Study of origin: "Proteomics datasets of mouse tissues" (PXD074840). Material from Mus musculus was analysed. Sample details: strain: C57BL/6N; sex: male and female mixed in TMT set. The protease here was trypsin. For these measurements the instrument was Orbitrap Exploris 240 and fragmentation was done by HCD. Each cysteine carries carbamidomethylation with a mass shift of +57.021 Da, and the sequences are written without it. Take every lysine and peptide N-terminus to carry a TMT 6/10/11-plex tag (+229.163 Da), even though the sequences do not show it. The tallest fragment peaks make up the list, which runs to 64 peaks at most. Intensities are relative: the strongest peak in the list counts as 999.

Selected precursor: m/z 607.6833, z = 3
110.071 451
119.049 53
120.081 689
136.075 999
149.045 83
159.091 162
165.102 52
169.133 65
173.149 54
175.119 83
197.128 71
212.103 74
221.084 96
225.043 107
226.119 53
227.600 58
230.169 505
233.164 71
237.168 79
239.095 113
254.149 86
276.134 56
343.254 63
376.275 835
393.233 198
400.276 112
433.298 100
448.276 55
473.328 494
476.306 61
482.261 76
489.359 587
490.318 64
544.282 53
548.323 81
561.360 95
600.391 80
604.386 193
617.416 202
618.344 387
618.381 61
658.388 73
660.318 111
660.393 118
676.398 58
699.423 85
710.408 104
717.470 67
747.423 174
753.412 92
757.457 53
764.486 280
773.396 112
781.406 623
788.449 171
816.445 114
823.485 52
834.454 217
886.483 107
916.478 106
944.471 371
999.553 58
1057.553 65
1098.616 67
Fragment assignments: 136.075 = imm(Y), 376.275 = y1, 120.081 = imm(F), 781.406 = b5, 489.359 = y2, 230.169 = intact tag, 618.344 = b4, 944.471 = b6, 764.486 = y4, 617.416 = y3, 393.233 = b1, 916.478 = a6, 753.412 = a5, 600.391 = y3-NH3, 1057.553 = b7, 276.134 = internal FQ, 226.119 = internal PGA
Top candidate: YPGAYYIFQIK
P(correct): 0.99
Elemental formula: C85[13C]8H135N15[15N]2O20
Theoretical neutral mass: 1820.0278 Da
Error: +0.1 ppm
Bonds covered: 8 of 10
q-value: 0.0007
Observed mass: 1820.028 Da